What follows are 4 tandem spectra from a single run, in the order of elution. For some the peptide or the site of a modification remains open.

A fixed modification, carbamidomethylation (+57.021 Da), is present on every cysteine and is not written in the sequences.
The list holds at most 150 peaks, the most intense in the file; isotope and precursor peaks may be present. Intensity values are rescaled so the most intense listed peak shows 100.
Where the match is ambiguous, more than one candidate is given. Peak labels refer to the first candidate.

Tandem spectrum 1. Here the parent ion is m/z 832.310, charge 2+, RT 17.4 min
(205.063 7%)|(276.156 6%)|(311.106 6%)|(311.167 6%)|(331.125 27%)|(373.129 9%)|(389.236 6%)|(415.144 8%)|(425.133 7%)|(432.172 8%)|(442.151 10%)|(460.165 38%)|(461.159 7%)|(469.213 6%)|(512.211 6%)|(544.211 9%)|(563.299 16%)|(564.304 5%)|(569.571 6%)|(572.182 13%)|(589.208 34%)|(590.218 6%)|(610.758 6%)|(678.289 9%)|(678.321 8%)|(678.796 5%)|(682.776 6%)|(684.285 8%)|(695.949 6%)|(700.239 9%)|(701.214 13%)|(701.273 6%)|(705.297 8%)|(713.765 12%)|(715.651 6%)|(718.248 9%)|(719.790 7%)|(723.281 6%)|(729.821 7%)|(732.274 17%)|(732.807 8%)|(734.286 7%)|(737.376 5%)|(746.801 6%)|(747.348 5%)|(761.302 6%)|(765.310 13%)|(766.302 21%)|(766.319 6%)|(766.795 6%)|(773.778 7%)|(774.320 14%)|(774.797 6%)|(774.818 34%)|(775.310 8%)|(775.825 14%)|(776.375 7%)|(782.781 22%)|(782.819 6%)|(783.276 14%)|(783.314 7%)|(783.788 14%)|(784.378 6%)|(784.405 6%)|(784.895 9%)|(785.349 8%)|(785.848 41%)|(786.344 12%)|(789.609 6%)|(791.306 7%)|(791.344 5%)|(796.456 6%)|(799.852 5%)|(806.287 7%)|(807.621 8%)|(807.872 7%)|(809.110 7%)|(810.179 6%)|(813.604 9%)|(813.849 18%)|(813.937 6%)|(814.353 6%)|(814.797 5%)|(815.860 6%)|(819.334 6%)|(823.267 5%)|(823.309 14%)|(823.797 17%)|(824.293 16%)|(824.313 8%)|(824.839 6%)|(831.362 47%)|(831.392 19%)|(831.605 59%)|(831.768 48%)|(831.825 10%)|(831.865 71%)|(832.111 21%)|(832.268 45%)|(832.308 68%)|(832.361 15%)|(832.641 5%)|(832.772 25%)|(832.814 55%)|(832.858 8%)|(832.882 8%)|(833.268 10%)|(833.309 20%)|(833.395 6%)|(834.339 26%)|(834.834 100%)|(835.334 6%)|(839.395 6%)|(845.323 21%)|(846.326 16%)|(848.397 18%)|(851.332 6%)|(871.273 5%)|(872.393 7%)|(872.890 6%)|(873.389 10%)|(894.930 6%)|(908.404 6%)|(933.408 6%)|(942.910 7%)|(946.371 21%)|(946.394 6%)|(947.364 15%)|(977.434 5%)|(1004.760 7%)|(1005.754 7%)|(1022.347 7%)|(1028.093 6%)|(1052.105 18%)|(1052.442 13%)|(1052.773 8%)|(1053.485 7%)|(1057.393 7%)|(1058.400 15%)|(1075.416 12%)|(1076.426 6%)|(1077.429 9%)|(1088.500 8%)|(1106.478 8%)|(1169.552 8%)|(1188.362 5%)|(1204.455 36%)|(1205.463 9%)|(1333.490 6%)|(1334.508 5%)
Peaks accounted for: 276.156 y2, 331.125 b3, 389.236 y3, 432.172 a4, 442.151 b4-18, 460.165 b4, 563.299 y5, 564.304 y5 isotope, 572.182 b5-17, 589.208 b5, 678.321 y6, 682.776 y12-98(2+), 700.239 b6-18, 701.214 b6-17, 718.248 b6, 747.348 y7-98, 823.309 precursor-18(2+), 823.797 precursor-17(2+), 824.293 precursor-17(2+) isotope, 832.308 precursor(2+), 845.323 y7, 846.326 y7 isotope, 848.397 y8-98, 946.371 y8, 977.434 y9-98, 1057.393 y9-18, 1058.400 y9-17, 1075.416 y9, 1076.426 y9 isotope, 1106.478 y10-98, 1188.362 b10, 1204.455 y10, 1205.463 y10 isotope, 1333.490 y11
Putative IDs:
#1 SNEEEETS[Phospho]DSSLEK	fairly confident

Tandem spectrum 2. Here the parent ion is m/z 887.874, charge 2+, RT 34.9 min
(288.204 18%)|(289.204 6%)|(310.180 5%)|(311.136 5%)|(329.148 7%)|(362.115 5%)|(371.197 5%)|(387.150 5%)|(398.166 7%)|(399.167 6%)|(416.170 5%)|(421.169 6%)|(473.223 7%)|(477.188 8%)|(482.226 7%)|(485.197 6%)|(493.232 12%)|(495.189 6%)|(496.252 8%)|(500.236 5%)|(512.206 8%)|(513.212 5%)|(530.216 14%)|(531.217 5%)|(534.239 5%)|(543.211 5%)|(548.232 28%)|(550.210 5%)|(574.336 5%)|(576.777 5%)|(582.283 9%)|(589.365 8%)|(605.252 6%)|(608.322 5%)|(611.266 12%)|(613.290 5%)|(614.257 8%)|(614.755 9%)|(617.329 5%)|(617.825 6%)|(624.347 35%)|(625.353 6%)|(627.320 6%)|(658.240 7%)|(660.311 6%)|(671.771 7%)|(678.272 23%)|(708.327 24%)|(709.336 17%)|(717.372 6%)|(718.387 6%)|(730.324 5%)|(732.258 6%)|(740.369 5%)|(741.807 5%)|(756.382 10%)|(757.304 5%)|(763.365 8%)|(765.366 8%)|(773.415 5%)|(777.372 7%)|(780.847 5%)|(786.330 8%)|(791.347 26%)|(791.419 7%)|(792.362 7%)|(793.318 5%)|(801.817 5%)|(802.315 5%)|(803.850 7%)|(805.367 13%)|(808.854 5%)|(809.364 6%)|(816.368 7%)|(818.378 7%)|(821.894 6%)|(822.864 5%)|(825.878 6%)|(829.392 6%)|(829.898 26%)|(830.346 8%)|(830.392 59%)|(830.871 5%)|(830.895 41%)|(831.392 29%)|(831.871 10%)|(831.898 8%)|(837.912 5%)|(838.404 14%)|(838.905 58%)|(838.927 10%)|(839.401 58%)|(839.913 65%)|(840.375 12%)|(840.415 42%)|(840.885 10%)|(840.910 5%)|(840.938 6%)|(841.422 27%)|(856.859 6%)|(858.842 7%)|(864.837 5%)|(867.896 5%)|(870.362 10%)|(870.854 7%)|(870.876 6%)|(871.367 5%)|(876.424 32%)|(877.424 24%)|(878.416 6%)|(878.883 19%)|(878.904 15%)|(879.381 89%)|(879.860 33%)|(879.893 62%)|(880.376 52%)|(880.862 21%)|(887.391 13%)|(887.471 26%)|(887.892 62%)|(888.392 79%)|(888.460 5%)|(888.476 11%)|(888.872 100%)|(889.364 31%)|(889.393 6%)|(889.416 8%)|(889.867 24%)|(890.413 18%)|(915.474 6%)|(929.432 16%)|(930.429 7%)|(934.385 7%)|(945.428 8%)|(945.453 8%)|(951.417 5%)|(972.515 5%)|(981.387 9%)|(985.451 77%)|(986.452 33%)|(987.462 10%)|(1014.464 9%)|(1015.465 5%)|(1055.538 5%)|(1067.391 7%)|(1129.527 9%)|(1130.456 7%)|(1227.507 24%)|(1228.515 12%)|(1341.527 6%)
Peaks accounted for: 310.180 y2, 329.148 b4-18, 416.170 b5-18, 473.223 y8-98(2+), 496.252 y3, 530.216 b6-18, 531.217 b6-18 isotope, 548.232 b6, 605.252 y10-18(2+), 614.257 y10(2+), 614.755 y10(2+) isotope, 708.327 y5, 709.336 y5 isotope, 793.318 y14-17(2+), 801.817 y14(2+), 802.315 y14(2+) isotope, 876.424 y7, 877.424 y7 isotope, 945.453 y8-98, 1067.391 b11, 1129.527 y10-98, 1130.456 y9, 1227.507 y10, 1228.515 y10 isotope, 1341.527 y11
Putative IDs:
#1 ATSSSNPSS[Phospho]PAPDWYK	fairly confident
#2 ATSSSNPS[Phospho]SPAPDWYK	doubtful
The fragments leave the site open.

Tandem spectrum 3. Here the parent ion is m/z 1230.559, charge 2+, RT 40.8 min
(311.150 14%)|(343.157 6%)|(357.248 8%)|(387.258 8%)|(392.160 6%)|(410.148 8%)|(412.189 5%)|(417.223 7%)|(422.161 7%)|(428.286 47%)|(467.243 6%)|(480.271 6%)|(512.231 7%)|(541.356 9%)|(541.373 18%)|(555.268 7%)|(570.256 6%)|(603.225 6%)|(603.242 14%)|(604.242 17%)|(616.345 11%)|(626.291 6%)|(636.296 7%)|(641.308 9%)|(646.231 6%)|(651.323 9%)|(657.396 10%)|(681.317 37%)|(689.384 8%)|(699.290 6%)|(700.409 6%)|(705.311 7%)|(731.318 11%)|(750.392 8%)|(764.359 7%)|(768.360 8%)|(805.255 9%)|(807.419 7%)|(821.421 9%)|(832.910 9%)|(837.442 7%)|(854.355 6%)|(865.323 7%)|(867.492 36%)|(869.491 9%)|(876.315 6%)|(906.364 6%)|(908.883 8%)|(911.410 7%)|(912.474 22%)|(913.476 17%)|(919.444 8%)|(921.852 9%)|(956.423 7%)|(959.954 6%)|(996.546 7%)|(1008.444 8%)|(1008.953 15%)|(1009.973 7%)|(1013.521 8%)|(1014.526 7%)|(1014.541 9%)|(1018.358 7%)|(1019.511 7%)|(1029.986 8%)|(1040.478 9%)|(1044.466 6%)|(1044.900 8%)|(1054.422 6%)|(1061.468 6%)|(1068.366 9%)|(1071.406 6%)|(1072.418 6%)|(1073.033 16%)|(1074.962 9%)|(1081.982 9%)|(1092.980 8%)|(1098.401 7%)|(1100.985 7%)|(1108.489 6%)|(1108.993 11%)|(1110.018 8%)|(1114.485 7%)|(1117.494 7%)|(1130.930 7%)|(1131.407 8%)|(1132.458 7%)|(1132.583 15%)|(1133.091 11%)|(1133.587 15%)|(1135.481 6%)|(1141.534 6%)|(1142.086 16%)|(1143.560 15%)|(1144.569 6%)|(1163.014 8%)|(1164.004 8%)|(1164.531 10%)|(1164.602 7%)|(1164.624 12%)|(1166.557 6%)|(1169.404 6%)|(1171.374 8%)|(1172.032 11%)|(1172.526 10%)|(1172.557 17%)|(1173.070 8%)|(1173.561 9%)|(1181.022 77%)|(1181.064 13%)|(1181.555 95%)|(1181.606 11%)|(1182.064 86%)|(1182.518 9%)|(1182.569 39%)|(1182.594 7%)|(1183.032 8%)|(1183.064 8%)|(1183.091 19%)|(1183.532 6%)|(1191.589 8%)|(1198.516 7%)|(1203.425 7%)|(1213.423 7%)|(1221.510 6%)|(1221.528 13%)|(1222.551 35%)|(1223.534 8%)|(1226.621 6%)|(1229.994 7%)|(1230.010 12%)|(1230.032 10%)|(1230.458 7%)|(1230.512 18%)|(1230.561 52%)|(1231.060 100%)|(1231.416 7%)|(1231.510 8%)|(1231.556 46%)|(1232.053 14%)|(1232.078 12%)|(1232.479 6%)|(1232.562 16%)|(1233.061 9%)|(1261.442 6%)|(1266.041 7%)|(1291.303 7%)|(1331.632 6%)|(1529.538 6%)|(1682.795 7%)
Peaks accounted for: 343.157 b3, 428.286 y4, 541.373 y5, 681.317 b7-98, 832.910 y15-17(2+), 867.492 y8, 911.410 b17-98(2+), 959.954 y18-98(2+), 996.546 y9, 1008.953 y18(2+), 1164.624 y11, 1181.555 precursor-98(2+), 1182.064 precursor-98(2+) isotope, 1182.569 precursor-98(2+) 2nd isotope, 1183.064 precursor-98(2+) 3rd isotope, 1198.516 b11-98, 1230.561 precursor(2+), 1231.060 precursor(2+) isotope, 1231.556 precursor(2+) 2nd isotope, 1232.053 precursor(2+) 3rd isotope, 1331.632 y12
Putative IDs:
#1 LDNTPAS[Phospho]PPRS[Phospho]PAEPNDIPIAK	leaning
#2 LDNT[Phospho]PASPPRS[Phospho]PAEPNDIPIAK	doubtful
The fragments leave the site open.

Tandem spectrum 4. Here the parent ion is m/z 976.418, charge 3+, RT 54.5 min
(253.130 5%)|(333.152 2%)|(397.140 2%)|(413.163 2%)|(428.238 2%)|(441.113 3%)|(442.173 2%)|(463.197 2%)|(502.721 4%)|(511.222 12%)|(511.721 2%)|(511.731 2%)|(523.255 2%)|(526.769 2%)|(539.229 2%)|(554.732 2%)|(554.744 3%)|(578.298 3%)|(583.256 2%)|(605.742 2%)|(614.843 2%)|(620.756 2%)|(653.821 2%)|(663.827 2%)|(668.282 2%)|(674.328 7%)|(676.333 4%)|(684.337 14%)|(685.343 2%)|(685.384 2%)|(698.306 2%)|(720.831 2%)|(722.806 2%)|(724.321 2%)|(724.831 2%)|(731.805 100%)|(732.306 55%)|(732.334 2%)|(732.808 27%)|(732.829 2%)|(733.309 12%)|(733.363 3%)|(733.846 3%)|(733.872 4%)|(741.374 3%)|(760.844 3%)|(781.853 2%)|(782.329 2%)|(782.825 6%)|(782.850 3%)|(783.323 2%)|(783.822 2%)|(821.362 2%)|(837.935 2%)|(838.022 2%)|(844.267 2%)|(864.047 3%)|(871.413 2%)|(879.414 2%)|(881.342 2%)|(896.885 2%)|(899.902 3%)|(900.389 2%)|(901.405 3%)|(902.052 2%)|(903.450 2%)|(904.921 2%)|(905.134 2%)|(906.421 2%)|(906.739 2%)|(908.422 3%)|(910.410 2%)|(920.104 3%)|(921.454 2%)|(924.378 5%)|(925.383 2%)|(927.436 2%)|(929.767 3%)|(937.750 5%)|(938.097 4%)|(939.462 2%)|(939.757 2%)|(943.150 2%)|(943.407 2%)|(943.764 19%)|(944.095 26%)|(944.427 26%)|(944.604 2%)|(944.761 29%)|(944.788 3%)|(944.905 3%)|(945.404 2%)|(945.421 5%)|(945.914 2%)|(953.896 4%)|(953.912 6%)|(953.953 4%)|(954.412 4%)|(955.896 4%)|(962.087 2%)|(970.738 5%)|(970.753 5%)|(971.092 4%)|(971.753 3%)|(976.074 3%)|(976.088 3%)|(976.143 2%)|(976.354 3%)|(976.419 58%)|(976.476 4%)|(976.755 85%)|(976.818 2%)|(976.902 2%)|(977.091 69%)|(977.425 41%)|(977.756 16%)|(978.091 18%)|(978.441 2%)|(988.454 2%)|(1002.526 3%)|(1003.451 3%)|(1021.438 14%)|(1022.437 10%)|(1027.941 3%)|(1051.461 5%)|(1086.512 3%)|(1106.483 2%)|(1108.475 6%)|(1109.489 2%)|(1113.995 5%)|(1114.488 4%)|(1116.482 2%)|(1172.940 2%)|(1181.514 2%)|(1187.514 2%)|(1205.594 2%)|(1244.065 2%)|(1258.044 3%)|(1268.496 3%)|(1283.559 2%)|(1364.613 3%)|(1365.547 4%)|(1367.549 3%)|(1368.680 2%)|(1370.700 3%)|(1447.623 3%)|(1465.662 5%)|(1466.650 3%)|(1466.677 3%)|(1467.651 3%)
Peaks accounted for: 253.130 y2, 413.163 y3, 441.113 b3, 442.173 int. PPCS, 511.222 y9(2+), 511.721 y9(2+) isotope, 539.229 int. PPCSP, 554.744 y10(2+), 583.256 y5, 674.328 b6-98, 684.337 b13-98(2+), 698.306 y6, 722.806 y13-18(2+), 724.321 b13-18(2+), 731.805 y13(2+), 732.306 y13(2+) isotope, 732.808 y13(2+) 2nd isotope, 733.309 y13(2+) 3rd isotope, 781.853 b14(2+), 782.329 y14(2+), 821.362 b15-18(2+), 901.405 b16-18(2+), 904.921 b17-98(2+), 910.410 b16(2+), 924.378 y8, 925.383 y8 isotope, 943.764 precursor-98(3+), 944.095 precursor-98(3+) isotope, 944.427 precursor-98(3+) 2nd isotope, 944.761 precursor-98(3+) 3rd isotope, 944.905 b17-18(2+), 945.404 b17-18(2+) isotope, 945.914 b17-18(2+) 2nd isotope, 953.912 b17(2+), 954.412 b17(2+) isotope, 970.753 precursor-17(3+), 971.092 precursor-17(3+) isotope, 976.419 precursor(3+), 976.755 precursor(3+) isotope, 977.091 precursor(3+) 2nd isotope, 977.425 precursor(3+) 3rd isotope, 1021.438 y9, 1022.437 y9 isotope, 1106.483 b20-18(2+), 1108.475 y10, 1113.995 y21(2+), 1114.488 y21(2+) isotope, 1187.514 y22(2+), 1244.065 y23(2+), 1258.044 b23(2+), 1268.496 y11, 1364.613 b12, 1365.547 y12, 1447.623 b13-18, 1465.662 b13, 1466.677 b13 isotope
Putative IDs:
#1 LS[Phospho]CLFAGPHSTLTPPCSPPEDGLCPH	confident

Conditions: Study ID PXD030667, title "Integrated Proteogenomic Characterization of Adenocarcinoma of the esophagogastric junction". The analysed material came from Homo sapiens. Tissue ground in liquid nitrogen, Triton X-100 lysis, TCA precipitation, trypsin digestion; IMAC phosphopeptide enrichment for phosphoproteome; nanoElute nanoLC on 25 cm C18 column, timsTOF Pro in PASEF mode. Proteins were subjected to digestion with trypsin.